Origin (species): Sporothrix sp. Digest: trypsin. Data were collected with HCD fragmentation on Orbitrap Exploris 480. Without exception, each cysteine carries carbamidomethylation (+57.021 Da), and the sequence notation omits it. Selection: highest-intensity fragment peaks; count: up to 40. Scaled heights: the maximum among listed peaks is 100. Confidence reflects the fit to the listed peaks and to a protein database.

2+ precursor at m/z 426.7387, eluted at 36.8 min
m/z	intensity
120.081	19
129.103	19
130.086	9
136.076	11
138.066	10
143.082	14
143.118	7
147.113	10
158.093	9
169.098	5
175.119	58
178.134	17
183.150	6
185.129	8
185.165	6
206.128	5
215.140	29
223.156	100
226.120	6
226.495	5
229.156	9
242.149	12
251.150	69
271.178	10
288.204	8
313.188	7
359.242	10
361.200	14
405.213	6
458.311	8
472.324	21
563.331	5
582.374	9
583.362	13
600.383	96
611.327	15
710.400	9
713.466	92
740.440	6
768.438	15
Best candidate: (+43.01)-VVADHIR
Probability correct: 90%
Molecular formula: C36H61N13O11
Share of listed intensity explained: 18%
Bonds covered: 5 of 6
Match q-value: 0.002
Measured neutral mass: 851.463 Da
Residues the ladder does not order: D4-H5
Ion assignments: 143.082 -> b1; 158.093 -> y1-NH3; 175.119 -> y1; 242.149 -> b2; 271.178 -> y2-NH3; 288.204 -> y2; 313.188 -> b3; 611.327 -> y5; 710.400 -> y6